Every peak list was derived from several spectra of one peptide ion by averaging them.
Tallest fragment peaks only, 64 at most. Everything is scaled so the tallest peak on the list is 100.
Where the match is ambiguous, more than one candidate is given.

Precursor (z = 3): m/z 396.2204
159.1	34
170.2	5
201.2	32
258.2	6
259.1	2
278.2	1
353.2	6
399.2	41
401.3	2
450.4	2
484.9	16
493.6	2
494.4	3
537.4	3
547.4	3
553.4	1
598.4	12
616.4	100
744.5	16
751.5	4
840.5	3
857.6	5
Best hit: TVELKPDWAK, 99%
Calculated mass: 1185.6394 Da
Cleavages seen: 4 of 9
Residues whose order the peaks leave open: T1-V2, P6-K10
Fragment annotation: 159.1 -> imm(W), 201.2 -> b2, 484.9 -> y8-H2O(2+), 553.4 -> b5-H2O, 598.4 -> y5-H2O, 616.4 -> y5, 744.5 -> y6, 840.5 -> y7-NH3, 857.6 -> y7

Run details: The biological material was derived from Zea mays. The fragments were produced by HCD. Fragment masses are of low resolution, good to about 0.5 m/z.